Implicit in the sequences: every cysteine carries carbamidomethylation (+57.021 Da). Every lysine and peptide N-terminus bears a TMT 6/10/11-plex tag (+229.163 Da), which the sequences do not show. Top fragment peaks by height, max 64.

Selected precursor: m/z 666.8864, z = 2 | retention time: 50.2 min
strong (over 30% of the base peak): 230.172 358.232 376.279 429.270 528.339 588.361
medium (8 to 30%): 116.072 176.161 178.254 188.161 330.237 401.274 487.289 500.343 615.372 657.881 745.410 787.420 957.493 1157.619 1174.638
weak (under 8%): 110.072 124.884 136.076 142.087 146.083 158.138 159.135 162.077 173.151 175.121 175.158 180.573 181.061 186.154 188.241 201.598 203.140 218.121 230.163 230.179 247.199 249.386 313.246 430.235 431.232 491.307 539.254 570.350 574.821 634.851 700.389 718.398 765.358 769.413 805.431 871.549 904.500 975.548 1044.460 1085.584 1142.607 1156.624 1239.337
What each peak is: -
Sequences that fit: no peptide assigned

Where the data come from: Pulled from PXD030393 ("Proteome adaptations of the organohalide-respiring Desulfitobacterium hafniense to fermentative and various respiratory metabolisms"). Source organism: Desulfitobacterium hafniense DCB-2. Experimental condition: strain: DCB-2; material: cells; extract: OFF-Gel peptide fraction; fraction: 07. The proteins had been digested by trypsin. MS/MS on Orbitrap Fusion Lumos, fragmentation by HCD.